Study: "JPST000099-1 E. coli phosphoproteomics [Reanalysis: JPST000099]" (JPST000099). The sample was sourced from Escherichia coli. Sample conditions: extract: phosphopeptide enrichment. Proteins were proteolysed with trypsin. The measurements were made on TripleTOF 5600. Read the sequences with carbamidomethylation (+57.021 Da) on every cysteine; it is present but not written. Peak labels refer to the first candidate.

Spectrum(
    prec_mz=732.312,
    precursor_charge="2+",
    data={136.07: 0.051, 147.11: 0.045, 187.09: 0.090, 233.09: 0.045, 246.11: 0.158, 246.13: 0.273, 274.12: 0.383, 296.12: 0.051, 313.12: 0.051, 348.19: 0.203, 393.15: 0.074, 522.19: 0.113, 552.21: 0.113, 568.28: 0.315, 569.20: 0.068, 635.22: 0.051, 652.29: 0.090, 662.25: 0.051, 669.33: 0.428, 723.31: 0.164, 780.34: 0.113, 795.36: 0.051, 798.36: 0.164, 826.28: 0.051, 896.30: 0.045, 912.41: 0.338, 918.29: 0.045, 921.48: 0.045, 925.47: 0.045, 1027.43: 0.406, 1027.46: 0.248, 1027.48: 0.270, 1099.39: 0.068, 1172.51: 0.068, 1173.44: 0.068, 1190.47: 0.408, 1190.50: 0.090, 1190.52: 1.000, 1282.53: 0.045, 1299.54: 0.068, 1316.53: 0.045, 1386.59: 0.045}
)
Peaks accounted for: immonium Y at 136.07, a2 at 246.13, b2 at 274.12, y3 at 348.19, internal-YDNE at 522.19, b4 at 552.21, y5 at 568.28, y6-NH3 at 652.29, y6 at 669.33, parent-H2O 2+ at 723.31, y7-H2O at 780.34, y7 at 798.36, y8 at 912.41, y9 at 1027.43, b9-NH3 at 1099.39, y10-H2O at 1172.51, y10 at 1190.50
Best match: SWYDNETGYSNK (secure)
PTMs: none | Formula: C64H86N16O24 | Monoisotopic mass: 1462.6001 Da | Bonds covered: 7 of 11 | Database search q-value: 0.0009 | Species: Escherichia coli | Neutral mass: 1462.609 Da